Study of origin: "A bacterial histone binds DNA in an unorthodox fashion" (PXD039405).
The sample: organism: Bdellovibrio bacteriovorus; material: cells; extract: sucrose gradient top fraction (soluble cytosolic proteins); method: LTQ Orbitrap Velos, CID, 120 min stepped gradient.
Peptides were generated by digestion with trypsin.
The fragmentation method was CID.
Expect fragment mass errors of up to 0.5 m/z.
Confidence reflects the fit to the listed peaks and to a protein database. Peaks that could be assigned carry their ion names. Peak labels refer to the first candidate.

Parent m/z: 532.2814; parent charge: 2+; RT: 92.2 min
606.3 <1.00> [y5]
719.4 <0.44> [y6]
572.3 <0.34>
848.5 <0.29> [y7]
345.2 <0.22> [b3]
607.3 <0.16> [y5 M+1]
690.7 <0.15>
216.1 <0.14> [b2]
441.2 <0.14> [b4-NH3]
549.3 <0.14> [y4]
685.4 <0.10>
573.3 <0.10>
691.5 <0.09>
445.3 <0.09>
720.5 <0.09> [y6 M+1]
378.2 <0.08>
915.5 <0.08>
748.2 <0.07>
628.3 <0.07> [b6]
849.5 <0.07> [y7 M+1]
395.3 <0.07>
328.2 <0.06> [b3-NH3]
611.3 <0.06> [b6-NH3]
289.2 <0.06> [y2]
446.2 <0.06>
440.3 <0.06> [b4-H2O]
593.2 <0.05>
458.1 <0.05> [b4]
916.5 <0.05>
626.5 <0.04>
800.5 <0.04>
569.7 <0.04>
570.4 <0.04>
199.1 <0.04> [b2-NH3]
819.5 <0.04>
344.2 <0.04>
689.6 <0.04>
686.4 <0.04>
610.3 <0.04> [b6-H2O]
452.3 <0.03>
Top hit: TNELGLFNR
Match probability: 0.70
Not ruled out: TNELGIFNR, probability 0.30
I/L variants: identical fragment masses.
Neutral mass: 1062.548 Da